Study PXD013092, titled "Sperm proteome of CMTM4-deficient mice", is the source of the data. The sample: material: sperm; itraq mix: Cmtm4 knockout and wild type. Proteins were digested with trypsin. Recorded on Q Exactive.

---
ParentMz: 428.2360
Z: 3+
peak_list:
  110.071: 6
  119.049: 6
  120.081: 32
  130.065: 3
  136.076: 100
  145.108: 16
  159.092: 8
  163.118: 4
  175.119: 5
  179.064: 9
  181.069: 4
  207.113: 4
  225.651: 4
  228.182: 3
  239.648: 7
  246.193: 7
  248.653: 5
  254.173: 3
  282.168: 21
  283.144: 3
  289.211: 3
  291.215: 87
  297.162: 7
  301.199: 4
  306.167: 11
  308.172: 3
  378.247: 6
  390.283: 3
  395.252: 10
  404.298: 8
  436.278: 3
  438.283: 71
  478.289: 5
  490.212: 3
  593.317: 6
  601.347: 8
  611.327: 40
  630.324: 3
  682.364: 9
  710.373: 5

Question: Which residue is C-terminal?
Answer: Lysine, written K.

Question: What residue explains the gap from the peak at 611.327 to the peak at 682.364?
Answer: Taking the difference yields 71.037, in agreement with alanine (A), residue mass 71.037.

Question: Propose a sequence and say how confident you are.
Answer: [iTRAQ4plex]-HLTDAYFK[iTRAQ4plex] (0.90)

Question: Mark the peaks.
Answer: [(110.071, "imm. H"), (120.081, "imm. F"), (136.076, "imm. Y"), (145.108, "tag ion"), (239.648, "b3-H2O^2"), (248.653, "b3^2"), (254.173, "a1"), (282.168, "b1"), (291.215, "y1"), (297.162, "b4-H2O^2"), (306.167, "b4^2"), (395.252, "b2"), (438.283, "y2"), (478.289, "b3-H2O"), (593.317, "b4-H2O"), (601.347, "y3"), (611.327, "b4"), (682.364, "b5")]

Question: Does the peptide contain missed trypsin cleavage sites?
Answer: No missed sites.